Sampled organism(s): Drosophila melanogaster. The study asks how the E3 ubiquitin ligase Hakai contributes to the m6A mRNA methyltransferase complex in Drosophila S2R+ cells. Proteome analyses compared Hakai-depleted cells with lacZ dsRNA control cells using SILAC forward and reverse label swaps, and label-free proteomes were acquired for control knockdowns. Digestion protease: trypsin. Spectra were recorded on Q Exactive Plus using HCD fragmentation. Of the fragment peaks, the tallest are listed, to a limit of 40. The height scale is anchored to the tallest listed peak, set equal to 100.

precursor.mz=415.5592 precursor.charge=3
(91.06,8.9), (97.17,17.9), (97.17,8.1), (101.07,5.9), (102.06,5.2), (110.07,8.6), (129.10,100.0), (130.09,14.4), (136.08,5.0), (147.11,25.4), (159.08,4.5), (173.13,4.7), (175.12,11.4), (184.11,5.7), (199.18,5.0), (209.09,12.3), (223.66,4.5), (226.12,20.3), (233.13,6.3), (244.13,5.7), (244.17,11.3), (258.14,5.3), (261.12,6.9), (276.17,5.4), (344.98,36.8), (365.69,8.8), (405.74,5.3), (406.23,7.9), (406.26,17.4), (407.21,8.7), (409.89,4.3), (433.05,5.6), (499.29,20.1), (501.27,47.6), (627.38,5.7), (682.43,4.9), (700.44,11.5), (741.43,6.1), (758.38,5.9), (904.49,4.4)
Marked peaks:
y(1): 147.11
y(2): 244.17
y(5): 499.29
y(6): 627.38
y(7): 741.43
y(8): 904.49
y(9)++: 501.27
b(2): 244.13
y(1)-H2O: 129.10
y(1)-NH3: 130.09
b(2)-H2O: 226.12
Imm-Y: 136.08
Assignment: DKPYNKPSAPK (secure)
Mods: none
Intensity explained: 52%
Backbone bonds with an ion: 7 of 10
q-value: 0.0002
Source protein: Something that sticks like glue, isoform A (snama, Q9XZ21)
Position in protein: 661-671
Observed mass: 1243.656 Da